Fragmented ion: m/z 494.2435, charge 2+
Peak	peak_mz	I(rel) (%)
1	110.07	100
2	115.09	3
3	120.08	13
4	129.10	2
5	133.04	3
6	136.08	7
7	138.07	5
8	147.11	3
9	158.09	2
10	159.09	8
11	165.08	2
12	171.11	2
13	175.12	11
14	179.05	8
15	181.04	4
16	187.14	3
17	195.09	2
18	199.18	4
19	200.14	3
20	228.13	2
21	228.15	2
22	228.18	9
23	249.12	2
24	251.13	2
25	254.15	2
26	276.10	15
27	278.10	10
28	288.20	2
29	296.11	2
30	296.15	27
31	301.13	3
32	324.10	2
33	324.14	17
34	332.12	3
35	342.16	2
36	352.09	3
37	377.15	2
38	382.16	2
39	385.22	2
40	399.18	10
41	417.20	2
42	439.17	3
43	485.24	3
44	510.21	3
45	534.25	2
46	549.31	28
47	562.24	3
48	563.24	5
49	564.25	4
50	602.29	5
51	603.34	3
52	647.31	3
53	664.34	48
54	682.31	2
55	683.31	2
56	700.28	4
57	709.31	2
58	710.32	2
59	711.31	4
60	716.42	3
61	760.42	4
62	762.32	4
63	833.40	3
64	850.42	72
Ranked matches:
  HWDFNIR - 99%
Chemical formula: C46H62N14O11 | Theoretical neutral mass: 986.4722 Da | Mass error: +0.2 ppm | Backbone bonds with an ion: 5 of 6 | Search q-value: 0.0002 | From protein: Phospholipase B-like (PLBD1, A0A9L0S1D6) | Residues: 261-267 | Organism: Equus caballus | Order not fixed by the main ion series: F4-N5
Fragment matches: 110.07 (immonium H), 850.42 (y6), 664.34 (y5), 549.31 (y4), 296.15 (a2), 324.14 (b2), 120.08 (immonium F), 175.12 (y1), 159.09 (immonium W), 700.28 (b5), 439.17 (b3), 485.24 (parent-H2O++), 647.31 (y5-NH3), 833.40 (y6-NH3), 200.14 (int. NI-CO), 228.13 (int. NI), 377.15 (int. DFN), 158.09 (y1-NH3), 385.22 (y3-NH3), 417.20 (y6-NH3++), 288.20 (y2)

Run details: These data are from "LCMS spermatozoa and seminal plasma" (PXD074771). Biological source: Equus caballus. Recorded for this sample: material: spermatozoa (semen pellet). Protease used: trypsin. Acquisition details: instrument Q Exactive HF, fragmentation HCD.